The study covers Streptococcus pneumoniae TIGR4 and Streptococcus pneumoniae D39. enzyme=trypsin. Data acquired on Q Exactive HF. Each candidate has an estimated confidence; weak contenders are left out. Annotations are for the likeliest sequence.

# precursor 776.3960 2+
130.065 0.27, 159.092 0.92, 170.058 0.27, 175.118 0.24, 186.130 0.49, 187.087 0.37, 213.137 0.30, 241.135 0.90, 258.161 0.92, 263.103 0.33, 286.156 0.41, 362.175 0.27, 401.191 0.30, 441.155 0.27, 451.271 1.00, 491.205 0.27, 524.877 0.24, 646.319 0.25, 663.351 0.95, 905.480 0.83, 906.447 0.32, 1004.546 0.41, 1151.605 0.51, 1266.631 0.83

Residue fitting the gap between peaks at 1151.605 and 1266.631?
The gap equals 115.026 and corresponds to aspartate (D), which has a residue mass of 115.027.

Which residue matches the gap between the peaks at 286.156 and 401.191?
They sit 115.035 apart, and that matches aspartate (D) (residue mass 115.027).

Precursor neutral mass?
That works out to 1550.777 Da: (m/z − 1.00728) × 2.

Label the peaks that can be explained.
y3 451.27; y5 663.35; a2 258.16; imm. W 159.09; y10 1266.63; y7 905.48; y9 1151.61; y8 1004.55; b2 286.16; internal-DF 263.10; b3 401.19; internal-VDF 362.18; y5-NH3 646.32; y1 175.12

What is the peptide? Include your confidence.
WVDFVELPDYLR
How sure: confident, 99%

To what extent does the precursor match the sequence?
The computed m/z is 776.3957; the error is therefore +0.3 ppm.

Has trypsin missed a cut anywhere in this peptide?
No site was missed.

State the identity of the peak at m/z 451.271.
The ion at m/z 451.271 is y3, corresponding to the last 3 residues (YLR), charge 1+.